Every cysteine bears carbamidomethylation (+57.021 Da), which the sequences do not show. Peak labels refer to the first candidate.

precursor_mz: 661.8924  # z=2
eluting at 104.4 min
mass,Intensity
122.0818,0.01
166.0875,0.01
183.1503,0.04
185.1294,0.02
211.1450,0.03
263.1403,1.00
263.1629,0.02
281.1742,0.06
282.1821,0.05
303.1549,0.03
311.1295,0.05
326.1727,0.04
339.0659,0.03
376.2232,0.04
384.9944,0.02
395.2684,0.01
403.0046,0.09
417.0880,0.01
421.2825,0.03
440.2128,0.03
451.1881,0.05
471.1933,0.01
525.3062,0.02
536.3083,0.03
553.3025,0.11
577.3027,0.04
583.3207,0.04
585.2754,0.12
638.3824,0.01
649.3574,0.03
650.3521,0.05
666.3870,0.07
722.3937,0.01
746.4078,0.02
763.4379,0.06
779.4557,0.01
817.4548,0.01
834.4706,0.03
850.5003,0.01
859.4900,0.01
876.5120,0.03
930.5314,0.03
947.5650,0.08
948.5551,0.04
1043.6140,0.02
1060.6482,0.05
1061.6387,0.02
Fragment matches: y1 +F = 166.0875, y2 +P = 263.1403, y3 +L = 376.2232, b2 +LA = 185.1294, b3 +P = 282.1821, b4 +L = 395.2684, b8 = 834.4706, b9 +I = 947.5650, b10 +L = 1060.6482, b8-NH3 = 817.4548, b9-NH3 = 930.5314, b10-NH3 = 1043.6140, int. PL-CO = 183.1503, int. PL = 211.1450, int. PLD = 326.1727, int. PLPL = 421.2825, int. PLDN = 440.2128, int. PLPLD = 536.3083, int. PLDNI = 553.3025, int. PLPLDN = 650.3521, int. PLDNIL = 666.3870
Sequences that fit:
1) LAPLPLDNILPF (prob. 0.99)
Formula: C65H103N13O16; Calculated mass: 1321.7646 Da; Share of listed intensity explained: 68%; Cleavages seen: 7 of 11; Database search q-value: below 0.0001; Source protein: Secretoglobin family 3A member 2 (SCGB3A2, Q96PL1); Observed mass: 1321.770 Da; Order not shown by the fragments: L1-A2, P5-N8

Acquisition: Source species: Homo sapiens. Sample details: material: tracheal aspirate; clinical group: intubated premature infant with lung injury. Protease for the digest: trypsin. Setup: Q Exactive, HCD.